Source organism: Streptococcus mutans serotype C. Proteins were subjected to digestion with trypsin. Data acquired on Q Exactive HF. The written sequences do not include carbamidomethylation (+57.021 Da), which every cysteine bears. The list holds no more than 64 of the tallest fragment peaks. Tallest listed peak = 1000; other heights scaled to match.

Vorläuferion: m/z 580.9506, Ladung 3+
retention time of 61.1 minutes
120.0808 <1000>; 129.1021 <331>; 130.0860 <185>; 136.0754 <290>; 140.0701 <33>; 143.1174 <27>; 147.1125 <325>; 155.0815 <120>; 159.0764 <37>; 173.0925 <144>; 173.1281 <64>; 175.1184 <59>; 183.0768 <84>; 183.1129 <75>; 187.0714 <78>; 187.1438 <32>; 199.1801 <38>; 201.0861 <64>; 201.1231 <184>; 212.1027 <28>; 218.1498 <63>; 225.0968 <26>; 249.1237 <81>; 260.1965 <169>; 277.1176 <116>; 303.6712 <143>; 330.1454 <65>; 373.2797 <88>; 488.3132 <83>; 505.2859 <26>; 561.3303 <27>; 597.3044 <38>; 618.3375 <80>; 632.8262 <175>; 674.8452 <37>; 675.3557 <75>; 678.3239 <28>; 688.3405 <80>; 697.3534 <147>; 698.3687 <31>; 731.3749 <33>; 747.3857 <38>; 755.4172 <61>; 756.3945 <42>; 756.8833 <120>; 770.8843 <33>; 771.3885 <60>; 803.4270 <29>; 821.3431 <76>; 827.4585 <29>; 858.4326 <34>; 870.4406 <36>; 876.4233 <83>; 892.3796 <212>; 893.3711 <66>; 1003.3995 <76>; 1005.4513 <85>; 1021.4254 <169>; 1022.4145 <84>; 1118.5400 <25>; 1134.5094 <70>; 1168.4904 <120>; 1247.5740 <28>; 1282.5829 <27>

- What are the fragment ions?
  147.1125 y1, 260.1965 y2, 373.2797 y3, 187.1438 y3(2+), 488.3132 y4, 597.3044 y9(2+), 632.8262 y10(2+), 697.3534 y11(2+), 770.8843 y12(2+), 201.0861 b2, 129.1021 y1-H2O, 130.0860 y1-NH3, 688.3405 y11-H2O(2+), 183.0768 b2-H2O, 330.1454 b3-H2O, 173.0925 a2, 249.1237 internal FE-CO, 277.1176 internal FE, 120.0808 imm F, 136.0754 imm Y, 771.3885 y12(2+) M+1

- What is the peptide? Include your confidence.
  EAFEAYRQEEDILK
Chance of being right: 0.99
Other possibilities: none in contention